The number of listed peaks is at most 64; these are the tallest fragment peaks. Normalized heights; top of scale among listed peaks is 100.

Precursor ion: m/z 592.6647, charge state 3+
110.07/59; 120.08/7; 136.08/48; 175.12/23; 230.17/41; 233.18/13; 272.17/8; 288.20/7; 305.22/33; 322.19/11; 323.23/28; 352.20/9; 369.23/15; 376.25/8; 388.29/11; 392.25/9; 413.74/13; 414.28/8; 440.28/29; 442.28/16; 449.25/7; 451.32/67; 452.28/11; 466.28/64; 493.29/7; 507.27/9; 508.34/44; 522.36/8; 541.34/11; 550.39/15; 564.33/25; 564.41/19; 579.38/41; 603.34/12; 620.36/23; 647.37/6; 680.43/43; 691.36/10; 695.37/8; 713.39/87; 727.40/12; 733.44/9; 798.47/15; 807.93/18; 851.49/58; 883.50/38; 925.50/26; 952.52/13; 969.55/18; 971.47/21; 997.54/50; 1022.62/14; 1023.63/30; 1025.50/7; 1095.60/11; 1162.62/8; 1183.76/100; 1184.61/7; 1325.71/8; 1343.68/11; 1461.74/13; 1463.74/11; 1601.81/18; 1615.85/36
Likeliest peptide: (tmtpro)-FTISGDERDK(tmtpro) - 0.90
Mods: a TMTpro tag on the N-terminus and a TMTpro tag on K10 | Formula: C65[13C]14H128N16[15N]4O25 | Bonds covered: 3 of 9 | Protein: N-acylethanolamine-hydrolyzing acid amidase (Naaa, Q9D7V9)
Ion assignments: 120.08: imm F; 305.22: intact tag; 451.32: y1; 452.28: b1; 851.49: y4; 925.50: b6

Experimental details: Organism(s): Mus musculus. Experimental condition: strain: C57BL/6J; genotype: wild type; mixed in run: ages 6, 15, 24 and 30 months. The digesting enzyme was trypsin. Instrument used: Orbitrap Fusion Lumos.